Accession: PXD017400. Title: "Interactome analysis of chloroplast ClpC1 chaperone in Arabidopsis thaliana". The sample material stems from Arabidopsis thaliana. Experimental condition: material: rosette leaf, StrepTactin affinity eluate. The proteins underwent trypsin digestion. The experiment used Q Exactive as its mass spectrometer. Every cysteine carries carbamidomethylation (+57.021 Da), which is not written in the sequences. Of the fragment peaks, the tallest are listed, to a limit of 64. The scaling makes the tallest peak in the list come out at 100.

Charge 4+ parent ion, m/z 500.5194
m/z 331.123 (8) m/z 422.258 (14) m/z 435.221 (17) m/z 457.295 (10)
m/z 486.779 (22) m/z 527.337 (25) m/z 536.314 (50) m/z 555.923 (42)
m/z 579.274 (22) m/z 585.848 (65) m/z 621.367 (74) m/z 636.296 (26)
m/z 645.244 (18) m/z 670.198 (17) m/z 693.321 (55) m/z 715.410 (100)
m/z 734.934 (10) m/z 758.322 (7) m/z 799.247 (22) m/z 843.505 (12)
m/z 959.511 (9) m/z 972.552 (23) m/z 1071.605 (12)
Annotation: y6 at 715.410, y7 +K at 843.505, y7(2+) at 422.258, y8 +E at 972.552, y8(2+) at 486.779, y9 +V at 1071.605, y9(2+) at 536.314, y10(2+) +V at 585.848, y11(2+) +A at 621.367, y13(2+) +NI at 734.934, b3 +SNE at 331.123, b6 +AEN at 645.244, b7 +I at 758.322
Proposed sequence: SNEAENIAVVEKPLKSDR (confidence 99%)
Modified residues: none
Formula: C84H143N25O31
Calculated mass: 1998.0382 Da
Error: +5.2 ppm
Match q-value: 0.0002
Residues the ladder does not order: S1-E3, A4-E5, P13-R18